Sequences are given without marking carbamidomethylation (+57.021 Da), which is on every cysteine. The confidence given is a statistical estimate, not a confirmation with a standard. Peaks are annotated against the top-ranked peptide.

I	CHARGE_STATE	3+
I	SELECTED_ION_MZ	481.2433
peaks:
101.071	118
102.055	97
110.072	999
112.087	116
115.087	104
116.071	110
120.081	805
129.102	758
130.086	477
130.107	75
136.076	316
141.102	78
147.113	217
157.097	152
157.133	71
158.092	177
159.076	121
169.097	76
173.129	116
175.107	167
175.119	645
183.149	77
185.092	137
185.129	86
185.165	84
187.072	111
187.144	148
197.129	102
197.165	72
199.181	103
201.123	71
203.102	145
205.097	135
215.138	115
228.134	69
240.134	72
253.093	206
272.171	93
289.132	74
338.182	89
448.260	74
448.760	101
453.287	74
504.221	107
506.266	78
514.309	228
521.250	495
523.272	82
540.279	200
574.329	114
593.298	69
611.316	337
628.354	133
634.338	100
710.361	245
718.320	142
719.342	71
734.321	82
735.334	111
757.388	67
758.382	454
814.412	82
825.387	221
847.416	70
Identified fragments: 175.119: y1 +R; 521.250: y4 +NTM; 634.338: y5 +I; 506.266: b4; 593.298: b5 +S; 158.092: y1-NH3; 289.132: y2-NH3; 504.221: y4-NH3; 112.087: imm R-NH3; 136.076: imm Y
Best hit: KYVDSNTINTMR
Reliability: 90%
Modifications: none | Calculated monoisotopic mass: 1440.7031 Da | Mass error: +3.4 ppm | Explained intensity: 19% | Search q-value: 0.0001 | Protein: Vivid PAS protein VVD (vvd, Q1K5Y8) | Residues: 125-136 | Taxon: Neurospora crassa | Residues whose order the peaks leave open: K1-D4, N6-T7, N9-M11

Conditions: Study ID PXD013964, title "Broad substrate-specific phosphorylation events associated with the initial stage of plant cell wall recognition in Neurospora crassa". Origin (species): Neurospora crassa. Conditions of this sample: strain: FGSC 2489; genotype: wild type; medium: Vogel's salts, pre-grown on 2% sucrose; treatment: glucomannodextrins; dose: 2 mM; time: 2 minute. Digestion protease: trypsin. Recorded on Q Exactive.